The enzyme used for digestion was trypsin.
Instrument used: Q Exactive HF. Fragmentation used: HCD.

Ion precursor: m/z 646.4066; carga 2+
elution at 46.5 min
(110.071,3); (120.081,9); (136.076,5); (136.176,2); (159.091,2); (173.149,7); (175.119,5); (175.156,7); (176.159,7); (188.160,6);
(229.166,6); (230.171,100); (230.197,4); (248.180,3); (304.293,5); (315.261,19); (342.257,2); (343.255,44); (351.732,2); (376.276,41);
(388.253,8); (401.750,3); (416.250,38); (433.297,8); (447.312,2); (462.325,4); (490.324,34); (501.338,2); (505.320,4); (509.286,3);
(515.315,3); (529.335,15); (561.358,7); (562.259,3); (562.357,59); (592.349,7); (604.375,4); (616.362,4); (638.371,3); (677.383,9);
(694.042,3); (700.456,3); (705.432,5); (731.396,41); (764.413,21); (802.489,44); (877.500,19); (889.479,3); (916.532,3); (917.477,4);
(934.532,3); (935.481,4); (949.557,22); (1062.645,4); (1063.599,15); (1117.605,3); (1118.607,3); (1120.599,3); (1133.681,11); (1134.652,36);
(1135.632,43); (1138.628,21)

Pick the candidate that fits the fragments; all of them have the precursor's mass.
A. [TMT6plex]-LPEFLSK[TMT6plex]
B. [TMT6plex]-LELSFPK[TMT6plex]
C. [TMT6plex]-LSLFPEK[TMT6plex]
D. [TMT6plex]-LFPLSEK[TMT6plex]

[TMT6plex]-LFPLSEK[TMT6plex], choice D.

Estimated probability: 99%
Fragment annotation:
- whole tag, 230.171
- y5, 802.489
- b1, 343.255
- y1, 376.276
- b2, 490.324
- y6, 949.557
- a1, 315.261
- immonium F, 120.081
- y3, 592.349
- y4, 705.432
- a2, 462.325
- y2, 505.320
- b4, 700.456
- b6, 916.532
- y5²⁺, 401.750